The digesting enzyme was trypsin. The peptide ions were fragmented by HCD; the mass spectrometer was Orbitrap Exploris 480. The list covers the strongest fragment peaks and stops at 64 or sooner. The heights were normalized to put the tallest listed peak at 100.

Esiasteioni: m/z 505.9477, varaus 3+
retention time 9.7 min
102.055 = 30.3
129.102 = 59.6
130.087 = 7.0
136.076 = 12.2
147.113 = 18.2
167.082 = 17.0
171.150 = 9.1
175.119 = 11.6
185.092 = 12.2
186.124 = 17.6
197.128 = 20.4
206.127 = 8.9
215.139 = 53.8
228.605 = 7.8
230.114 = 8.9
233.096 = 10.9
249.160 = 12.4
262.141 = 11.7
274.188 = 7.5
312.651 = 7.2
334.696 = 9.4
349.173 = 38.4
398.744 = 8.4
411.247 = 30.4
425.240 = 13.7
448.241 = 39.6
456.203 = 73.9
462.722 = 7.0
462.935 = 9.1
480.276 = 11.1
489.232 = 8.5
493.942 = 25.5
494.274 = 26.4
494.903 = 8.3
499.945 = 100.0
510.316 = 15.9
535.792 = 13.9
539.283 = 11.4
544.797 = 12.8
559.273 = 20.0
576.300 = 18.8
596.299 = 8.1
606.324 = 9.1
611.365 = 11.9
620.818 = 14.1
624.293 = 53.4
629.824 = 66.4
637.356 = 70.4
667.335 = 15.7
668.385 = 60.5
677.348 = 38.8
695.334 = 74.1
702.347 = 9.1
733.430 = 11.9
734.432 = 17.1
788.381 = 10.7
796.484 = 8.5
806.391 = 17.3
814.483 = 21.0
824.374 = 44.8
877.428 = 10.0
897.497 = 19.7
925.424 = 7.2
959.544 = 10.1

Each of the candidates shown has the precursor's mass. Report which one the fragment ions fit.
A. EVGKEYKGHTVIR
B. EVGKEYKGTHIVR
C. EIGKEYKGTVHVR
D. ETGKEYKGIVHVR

(C)
Matches (b and y ions) = 1 for A, 2 for B, 14 for C and 5 for D.

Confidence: 99%
Peak labels:
102.055 a1
136.076 immonium Y
175.119 y1
206.127 y3 2+
215.139 a2
274.188 y2
334.696 y6 2+
398.744 y7 2+
411.247 y3
425.240 y11 3+
462.935 y12 3+
480.276 y8 2+
499.945 p-H2O 3+
510.316 y4
535.792 y9-H2O 2+
539.283 b5-H2O
544.797 y9 2+
611.365 y5
637.356 y11 2+
668.385 y6
702.347 b6-H2O
796.484 y7
959.544 y8
Probable co-eluting peptide: EMGRPAAETQVSDK, 3+, precursor 506.91. Ions: y1 147.113, y2 262.141, y3 349.173, y4 448.241, y5 576.300, y6 677.348, y7 806.391, y8 877.428